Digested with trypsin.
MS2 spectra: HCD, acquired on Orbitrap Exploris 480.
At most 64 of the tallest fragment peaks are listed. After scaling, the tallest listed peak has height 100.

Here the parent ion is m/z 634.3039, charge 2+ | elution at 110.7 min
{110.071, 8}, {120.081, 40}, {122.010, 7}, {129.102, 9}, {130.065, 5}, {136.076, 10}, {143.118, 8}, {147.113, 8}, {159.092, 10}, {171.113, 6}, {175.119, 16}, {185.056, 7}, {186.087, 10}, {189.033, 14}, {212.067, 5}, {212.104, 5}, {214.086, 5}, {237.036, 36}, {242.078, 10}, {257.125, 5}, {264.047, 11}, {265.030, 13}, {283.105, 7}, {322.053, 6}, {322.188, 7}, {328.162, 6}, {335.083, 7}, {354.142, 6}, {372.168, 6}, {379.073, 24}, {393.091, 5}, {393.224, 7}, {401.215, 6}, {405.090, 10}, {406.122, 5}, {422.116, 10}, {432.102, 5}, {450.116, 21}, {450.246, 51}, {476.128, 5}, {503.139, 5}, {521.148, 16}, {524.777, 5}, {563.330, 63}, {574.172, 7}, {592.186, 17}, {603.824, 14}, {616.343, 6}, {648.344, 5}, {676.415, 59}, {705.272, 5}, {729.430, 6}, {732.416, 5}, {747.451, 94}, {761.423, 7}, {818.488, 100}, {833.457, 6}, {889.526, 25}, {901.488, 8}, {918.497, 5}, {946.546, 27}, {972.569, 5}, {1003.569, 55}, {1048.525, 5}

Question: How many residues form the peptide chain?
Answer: Residue count: 13.

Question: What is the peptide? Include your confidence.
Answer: DC[Methylthio]GGAAAILGAFR
Confidence in the match: firm, 99%

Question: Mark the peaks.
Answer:
120.08 → imm. F
143.12 → int LG-CO
171.11 → int LG
175.12 → y1
186.09 → int GGA
237.04 → a2
257.13 → int GGAA
264.05 → int C[Methylthio]GG
265.03 → b2
322.05 → b3
322.19 → y2
335.08 → int C[Methylthio]GGA
379.07 → b4
393.22 → y3
422.12 → a5
432.10 → b5-H2O
450.12 → b5
450.25 → y4
503.14 → b6-H2O
521.15 → b6
563.33 → y5
574.17 → b7-H2O
592.19 → b7
676.42 → y6
705.27 → b8
747.45 → y7
818.49 → y8
889.53 → y9
946.55 → y10
1003.57 → y11

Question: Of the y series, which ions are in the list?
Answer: y1, y2, y3, y4, y5, y6, y7, y8, y9, y10 and y11.

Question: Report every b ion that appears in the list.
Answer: b2, b3, b4, b5, b6, b7 and b8.

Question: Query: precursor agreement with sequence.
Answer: A theoretical m/z of 634.2997 puts the error at +6.6 ppm.